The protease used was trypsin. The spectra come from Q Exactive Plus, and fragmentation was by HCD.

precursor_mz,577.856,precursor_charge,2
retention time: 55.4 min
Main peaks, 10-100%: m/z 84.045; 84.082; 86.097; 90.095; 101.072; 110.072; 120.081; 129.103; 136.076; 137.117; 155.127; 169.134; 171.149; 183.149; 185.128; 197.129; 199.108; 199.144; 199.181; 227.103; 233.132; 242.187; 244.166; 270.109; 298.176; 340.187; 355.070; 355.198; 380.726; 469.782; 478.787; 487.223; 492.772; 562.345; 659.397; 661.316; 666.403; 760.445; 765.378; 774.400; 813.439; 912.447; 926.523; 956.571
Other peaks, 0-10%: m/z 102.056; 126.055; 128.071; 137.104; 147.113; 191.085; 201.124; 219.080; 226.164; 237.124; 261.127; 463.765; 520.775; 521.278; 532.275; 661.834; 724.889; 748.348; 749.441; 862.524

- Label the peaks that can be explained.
  137.12 [y(1)-H2O] | 155.13 [y(1)] | 171.15 [a(2)] | 199.14 [b(2)] | 298.18 [int. PVT] | 380.73 [y(7)++] | 469.78 [y(9)-H2O++] | 478.79 [y(9)++] | 562.35 [y(5)] | 659.40 [y(6)] | 760.45 [y(7)] | 956.57 [y(9)]

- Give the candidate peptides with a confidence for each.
  VVPVTPPPNVK(+8) 99%